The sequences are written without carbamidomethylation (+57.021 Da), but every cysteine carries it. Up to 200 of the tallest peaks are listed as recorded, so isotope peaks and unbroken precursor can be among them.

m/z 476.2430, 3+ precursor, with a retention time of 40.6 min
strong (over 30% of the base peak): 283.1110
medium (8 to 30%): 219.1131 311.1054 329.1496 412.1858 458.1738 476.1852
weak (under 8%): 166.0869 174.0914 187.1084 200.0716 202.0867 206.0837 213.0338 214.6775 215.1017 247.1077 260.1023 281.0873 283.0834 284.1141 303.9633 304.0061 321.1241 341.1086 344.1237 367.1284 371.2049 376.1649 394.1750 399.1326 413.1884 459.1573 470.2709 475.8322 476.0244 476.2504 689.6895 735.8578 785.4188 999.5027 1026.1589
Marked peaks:
ion	m/z
b3	329.1496
y7	785.4188
y4	470.2709
y9	999.5027
y3	371.2049
Peptide: VNDVDVSEVVHSK (prob. 90%)
Calculated monoisotopic mass: 1425.7100 Da
Precursor mass error: -2.0 ppm
Share of listed intensity explained: 7%
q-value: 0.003
Protein: Disks large homolog 3 isoform X4 (dlg3, A0A8M9QGS1)
Location: 205-217
Observed mass: 1425.707 Da
Order not shown by the fragments: V1-D3, D5-V6, S7-V9, H11-K13

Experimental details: This one is from Danio rerio. Experimental condition: material: photoreceptor outer segments (retina); genotype: wild type sibling; time: adult, 5 months; extract: sucrose gradient enriched outer segments. The digesting enzyme was trypsin. Instrument = Q Exactive HF; fragmentation = HCD.